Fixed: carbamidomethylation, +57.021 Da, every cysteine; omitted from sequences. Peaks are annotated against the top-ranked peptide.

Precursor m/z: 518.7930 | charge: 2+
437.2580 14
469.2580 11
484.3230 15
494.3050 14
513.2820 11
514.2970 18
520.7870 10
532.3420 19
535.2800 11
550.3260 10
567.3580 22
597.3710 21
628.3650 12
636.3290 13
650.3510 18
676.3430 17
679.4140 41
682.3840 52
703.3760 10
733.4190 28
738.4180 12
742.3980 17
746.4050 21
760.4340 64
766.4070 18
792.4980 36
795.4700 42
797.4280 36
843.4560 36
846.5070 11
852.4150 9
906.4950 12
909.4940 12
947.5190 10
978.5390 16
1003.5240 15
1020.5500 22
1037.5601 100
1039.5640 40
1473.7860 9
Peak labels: {"437.2580": "y7++", "597.3710": "y5", "676.3430": "b5", "760.4340": "y6"}
Ranked matches: {"YIYHVLTK": "65%", "YLYHVLTK": "25%"}
Leucine and isoleucine cannot be told apart here.

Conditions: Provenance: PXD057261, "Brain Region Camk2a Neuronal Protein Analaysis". The specimen is from Mus musculus. Recorded for this sample: extract: BONCAT-labelled protein enrichment (DBCO beads). The peptides result from digestion with trypsin. Instrument of acquisition: timsTOF Pro.